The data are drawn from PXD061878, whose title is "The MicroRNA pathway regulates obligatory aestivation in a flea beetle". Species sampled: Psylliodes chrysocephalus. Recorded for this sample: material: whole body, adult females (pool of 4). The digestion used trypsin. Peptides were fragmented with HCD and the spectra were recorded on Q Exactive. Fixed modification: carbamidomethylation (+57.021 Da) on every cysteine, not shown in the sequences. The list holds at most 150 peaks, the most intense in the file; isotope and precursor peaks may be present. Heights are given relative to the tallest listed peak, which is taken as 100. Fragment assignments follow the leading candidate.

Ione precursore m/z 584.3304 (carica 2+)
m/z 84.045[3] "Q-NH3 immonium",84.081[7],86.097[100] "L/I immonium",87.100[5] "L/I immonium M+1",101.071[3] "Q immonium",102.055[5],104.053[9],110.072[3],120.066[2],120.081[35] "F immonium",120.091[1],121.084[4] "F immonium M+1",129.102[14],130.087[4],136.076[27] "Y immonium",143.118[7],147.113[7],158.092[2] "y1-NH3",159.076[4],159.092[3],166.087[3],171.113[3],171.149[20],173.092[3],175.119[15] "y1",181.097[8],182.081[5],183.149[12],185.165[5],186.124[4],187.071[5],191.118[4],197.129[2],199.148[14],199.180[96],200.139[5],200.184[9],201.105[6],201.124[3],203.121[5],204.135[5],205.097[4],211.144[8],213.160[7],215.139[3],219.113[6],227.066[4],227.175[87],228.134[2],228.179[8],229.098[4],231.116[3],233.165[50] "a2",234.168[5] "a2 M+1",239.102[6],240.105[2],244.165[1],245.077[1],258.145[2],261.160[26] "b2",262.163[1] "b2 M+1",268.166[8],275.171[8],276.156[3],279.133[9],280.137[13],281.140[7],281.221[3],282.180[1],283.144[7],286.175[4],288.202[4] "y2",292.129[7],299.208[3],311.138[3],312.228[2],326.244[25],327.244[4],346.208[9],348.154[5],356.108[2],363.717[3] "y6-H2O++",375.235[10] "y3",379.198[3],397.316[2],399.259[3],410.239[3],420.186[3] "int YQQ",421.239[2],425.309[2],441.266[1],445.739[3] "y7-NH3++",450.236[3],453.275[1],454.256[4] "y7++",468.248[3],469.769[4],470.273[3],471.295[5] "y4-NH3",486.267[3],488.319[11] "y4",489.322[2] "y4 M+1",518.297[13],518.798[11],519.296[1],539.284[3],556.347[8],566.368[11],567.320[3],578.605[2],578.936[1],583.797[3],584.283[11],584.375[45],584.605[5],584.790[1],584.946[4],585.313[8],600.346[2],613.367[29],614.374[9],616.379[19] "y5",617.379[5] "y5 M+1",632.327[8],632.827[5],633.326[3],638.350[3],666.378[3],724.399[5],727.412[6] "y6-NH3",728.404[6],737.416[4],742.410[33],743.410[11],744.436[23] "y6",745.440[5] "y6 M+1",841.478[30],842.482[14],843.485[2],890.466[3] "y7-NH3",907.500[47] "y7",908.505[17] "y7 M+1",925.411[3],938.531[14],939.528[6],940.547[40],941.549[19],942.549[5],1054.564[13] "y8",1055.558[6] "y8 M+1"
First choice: IFYQQLSIR (0.99)
Elemental formula: C55H86N14O14
Monoisotopic mass: 1166.6448 Da
Mass error: +1.2 ppm
Intensity explained: 32%
Backbone bonds with an ion: 8 of 8
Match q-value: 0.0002
From protein: Ubiquitin carboxyl-terminal hydrolase 7 (PSYICH_LOCUS1985, A0A9P0CJ07)
Protein positions: 891-899
Measured neutral mass: 1166.646 Da
Order taken from the database: none
Likely also present: IIVVEGPLAAGK, 2+, precursor 583.86. Ions: y1 147.113; y2 204.135; b2 227.175; y3 275.171; b3 326.244; y4 346.208; b4 425.309; y6 556.347; y7 613.367; y8 742.410; y9 841.478; y10 940.547